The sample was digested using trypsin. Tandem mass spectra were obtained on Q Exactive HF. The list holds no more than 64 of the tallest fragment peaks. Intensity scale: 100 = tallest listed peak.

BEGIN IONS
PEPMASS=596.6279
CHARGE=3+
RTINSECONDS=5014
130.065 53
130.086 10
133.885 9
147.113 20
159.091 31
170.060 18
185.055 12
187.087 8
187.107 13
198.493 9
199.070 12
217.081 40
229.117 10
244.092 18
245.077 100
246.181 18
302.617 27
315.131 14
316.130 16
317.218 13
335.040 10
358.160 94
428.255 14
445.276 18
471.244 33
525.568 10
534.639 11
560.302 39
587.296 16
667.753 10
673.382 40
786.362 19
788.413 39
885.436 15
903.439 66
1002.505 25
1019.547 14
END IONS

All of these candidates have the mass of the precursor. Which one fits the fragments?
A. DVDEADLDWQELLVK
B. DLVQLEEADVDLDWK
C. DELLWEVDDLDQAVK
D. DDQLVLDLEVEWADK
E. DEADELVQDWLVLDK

C = DELLWEVDDLDQAVK. How many b and y ions match? 2 for A, 2 for B, 14 for C, 1 for D and 2 for E.

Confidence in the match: very high
Peak annotations: [(130.086, "y1-NH3"), (147.113, "y1"), (159.091, "imm. W"), (217.081, "a2"), (229.117, "int. EV"), (244.092, "int. DQ"), (245.077, "b2"), (246.181, "y2"), (315.131, "int. DQA"), (316.130, "int. WE"), (317.218, "y3"), (358.160, "b3"), (428.255, "y4-NH3"), (445.276, "y4"), (471.244, "b4"), (560.302, "y5"), (673.382, "y6"), (786.362, "b6"), (788.413, "y7"), (885.436, "b7"), (903.439, "y8"), (1002.505, "y9")]